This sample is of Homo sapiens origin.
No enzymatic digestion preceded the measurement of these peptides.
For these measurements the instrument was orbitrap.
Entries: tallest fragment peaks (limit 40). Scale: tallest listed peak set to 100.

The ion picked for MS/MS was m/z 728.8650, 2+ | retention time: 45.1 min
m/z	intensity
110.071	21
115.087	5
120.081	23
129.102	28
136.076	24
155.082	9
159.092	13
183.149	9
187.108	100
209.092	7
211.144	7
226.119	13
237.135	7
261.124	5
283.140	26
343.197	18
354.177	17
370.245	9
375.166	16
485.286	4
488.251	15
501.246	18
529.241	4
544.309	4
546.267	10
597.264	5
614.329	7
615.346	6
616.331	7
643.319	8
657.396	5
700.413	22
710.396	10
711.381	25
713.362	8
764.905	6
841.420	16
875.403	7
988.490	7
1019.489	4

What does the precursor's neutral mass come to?
Subtract 1.00728 from the m/z and multiply the result by 2: 1455.715 Da.

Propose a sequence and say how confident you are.
1) IPYNPQQFPGQPA (0.99)

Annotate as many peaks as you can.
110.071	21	unknown
115.087	5	unknown
120.081	23	immonium F
129.102	28	unknown
136.076	24	immonium Y
155.082	9	unknown
159.092	13	unknown
183.149	9	a2
187.108	100	y2
209.092	7	unknown
211.144	7	b2
226.119	13	unknown
237.135	7	unknown
261.124	5	unknown
283.140	26	int. PGQ
343.197	18	unknown
354.177	17	y4-H2O
370.245	9	unknown
375.166	16	int. PYN
485.286	4	unknown
488.251	15	b4
501.246	18	int. PQQF
529.241	4	unknown
544.309	4	unknown
546.267	10	unknown
597.264	5	unknown
614.329	7	unknown
615.346	6	unknown
616.331	7	unknown
643.319	8	unknown
657.396	5	unknown
700.413	22	unknown
710.396	10	unknown
711.381	25	unknown
713.362	8	b6
764.905	6	unknown
841.420	16	b7
875.403	7	unknown
988.490	7	b8
1019.489	4	unknown